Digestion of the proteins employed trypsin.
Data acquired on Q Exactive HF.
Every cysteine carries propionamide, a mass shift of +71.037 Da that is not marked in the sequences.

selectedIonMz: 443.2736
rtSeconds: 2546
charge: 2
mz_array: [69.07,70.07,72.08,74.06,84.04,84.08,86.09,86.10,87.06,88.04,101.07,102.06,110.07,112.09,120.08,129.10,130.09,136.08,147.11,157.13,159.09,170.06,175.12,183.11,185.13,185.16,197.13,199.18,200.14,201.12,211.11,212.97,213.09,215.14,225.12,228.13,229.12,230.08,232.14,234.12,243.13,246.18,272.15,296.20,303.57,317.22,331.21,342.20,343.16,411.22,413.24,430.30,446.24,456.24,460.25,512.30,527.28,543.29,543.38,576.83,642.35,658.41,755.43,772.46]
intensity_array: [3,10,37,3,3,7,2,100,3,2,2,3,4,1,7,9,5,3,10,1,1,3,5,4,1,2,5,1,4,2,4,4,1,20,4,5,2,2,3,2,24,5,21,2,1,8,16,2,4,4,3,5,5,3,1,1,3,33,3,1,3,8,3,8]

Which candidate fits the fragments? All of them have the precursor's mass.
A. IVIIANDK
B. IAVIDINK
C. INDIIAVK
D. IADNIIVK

C
Matched b and y ions by option: 2 for A, 4 for B, 10 for C and 5 for D.

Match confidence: 99%
Peaks accounted for: 147.11 is y1 +K, 246.18 is y2 +V, 317.22 is y3 +A, 430.30 is y4 +I, 543.38 is y5 +I, 658.41 is y6 +D, 772.46 is y7 +N, 228.13 is b2 +IN, 343.16 is b3 +D, 456.24 is b4 +I, 129.10 is y1-H2O, 130.09 is y1-NH3, 755.43 is y7-NH3, 211.11 is b2-NH3, 200.14 is a2, 157.13 is internal-IA-CO, 185.13 is internal-IA, 201.12 is internal-DI-CO, 229.12 is internal-DI, 230.08 is internal-ND, 413.24 is internal-DIIA, 72.08 is V immonium, 84.08 is K-NH3 immonium, 86.10 is L/I immonium, 87.06 is N immonium, 88.04 is D immonium
Further peaks fit a co-eluting peptide: ELVPDVGR [z=2] - 175.12 is y1, 232.14 is y2, 243.13 is b2, 331.21 is y3, 342.20 is b3, 446.24 is y4, 543.29 is y5, 642.35 is y6